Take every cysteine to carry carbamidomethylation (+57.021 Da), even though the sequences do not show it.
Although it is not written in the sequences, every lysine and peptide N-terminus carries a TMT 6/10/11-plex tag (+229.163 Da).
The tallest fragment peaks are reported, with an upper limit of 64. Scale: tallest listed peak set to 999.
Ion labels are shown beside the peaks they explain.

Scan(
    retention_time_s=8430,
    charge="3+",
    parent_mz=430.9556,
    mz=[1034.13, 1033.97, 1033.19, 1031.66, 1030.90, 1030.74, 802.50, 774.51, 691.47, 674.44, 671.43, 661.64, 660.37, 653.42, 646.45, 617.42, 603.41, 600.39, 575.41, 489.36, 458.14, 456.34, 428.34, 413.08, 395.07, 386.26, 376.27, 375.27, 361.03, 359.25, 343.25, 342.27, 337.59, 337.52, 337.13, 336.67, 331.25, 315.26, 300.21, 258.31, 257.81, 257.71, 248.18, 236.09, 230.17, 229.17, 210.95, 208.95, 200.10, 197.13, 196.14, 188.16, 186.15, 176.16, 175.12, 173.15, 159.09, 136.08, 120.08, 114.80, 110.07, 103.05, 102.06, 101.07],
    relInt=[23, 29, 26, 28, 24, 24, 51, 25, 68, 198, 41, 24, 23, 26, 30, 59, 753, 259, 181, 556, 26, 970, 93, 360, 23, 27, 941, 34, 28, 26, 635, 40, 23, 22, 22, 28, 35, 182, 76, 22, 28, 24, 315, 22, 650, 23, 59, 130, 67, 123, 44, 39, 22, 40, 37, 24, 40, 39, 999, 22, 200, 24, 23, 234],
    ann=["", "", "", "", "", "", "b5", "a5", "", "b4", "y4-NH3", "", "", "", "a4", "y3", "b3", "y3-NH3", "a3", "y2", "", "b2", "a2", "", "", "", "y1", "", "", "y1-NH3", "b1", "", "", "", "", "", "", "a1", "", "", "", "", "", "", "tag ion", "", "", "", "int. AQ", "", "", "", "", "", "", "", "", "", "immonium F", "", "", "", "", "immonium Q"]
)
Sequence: LLFAQLK
Chance of being right: 99%
Lower-ranked matches: -
Chemical formula: C57[13C]8H109N11[15N]2O13
Calculated monoisotopic mass: 1289.8477 Da
Matched intensity: 75%
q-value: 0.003
Species: Mus musculus
Observed mass: 1289.845 Da

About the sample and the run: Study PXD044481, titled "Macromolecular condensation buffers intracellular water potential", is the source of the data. Sample source (organism): Mus musculus. Conditions of this sample: material: primary lung fibroblasts; tmt channels: control, hypoosmotic, hyperosmotic, low temperature, high temperature (duplicates) mixed in one run. Proteolysis was carried out with trypsin. The peptide ions were fragmented by HCD; the mass spectrometer was Q Exactive.